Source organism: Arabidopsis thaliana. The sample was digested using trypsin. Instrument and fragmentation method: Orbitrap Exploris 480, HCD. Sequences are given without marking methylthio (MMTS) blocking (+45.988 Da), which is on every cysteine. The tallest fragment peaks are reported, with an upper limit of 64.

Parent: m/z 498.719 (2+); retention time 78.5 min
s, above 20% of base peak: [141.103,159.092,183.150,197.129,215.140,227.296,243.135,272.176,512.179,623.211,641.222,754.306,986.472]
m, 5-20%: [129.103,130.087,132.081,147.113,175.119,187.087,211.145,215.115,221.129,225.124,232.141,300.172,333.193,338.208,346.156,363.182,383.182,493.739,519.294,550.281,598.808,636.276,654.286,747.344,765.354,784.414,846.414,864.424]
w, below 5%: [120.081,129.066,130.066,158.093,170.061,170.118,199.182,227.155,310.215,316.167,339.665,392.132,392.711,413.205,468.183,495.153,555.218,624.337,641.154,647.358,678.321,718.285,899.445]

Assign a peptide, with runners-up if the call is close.
* ELLECMGR - 0.99

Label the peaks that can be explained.
158.09 y1-NH3; 175.12 y1; 215.12 y2-NH3; 215.14 a2; 225.12 b2-H2O; 232.14 y2; 243.14 b2; 338.21 b3-H2O; 346.16 y3-NH3; 363.18 y3; 392.13 internal LEC; 495.15 y4-NH3; 512.18 y4; 623.21 y5-H2O; 641.22 y5; 754.31 y6

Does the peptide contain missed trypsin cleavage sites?
Missed sites: 0.

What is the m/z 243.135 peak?
m/z 243.135 is identified as b2, representing the first 2 residues (EL), charge 1+.

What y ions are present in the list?
y1, y2, y3, y4, y5 and y6.

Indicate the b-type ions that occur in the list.
b2.